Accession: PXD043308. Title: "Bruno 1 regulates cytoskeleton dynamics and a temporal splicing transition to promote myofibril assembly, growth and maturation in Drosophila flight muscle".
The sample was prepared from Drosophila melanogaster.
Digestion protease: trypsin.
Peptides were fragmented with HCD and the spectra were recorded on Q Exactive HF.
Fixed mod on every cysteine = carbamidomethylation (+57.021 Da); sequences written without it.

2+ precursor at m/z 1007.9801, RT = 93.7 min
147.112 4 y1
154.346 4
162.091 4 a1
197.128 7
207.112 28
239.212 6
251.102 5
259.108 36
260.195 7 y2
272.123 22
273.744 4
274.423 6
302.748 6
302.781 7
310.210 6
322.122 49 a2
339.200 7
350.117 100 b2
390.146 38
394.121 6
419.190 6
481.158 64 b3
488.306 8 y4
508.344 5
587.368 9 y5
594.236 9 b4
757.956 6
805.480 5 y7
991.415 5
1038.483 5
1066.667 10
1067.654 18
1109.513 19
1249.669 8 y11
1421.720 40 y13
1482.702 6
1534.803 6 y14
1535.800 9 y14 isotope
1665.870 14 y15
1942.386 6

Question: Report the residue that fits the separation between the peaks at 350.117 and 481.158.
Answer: They sit 131.041 apart, and that matches methionine (M) (residue mass 131.040).

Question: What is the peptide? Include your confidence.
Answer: [+26.0157]-YCMIGDSLDEAFVDLIK 90%

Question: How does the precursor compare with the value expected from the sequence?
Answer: We calculate m/z 1007.9787, so the error is +1.4 ppm.

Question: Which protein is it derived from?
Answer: Tropomyosin-1, isoforms 33/34 (Tm1, P49455), residues 267 to 283.

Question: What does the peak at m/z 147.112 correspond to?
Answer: m/z 147.112: y1, the last residue (K), charge 1+.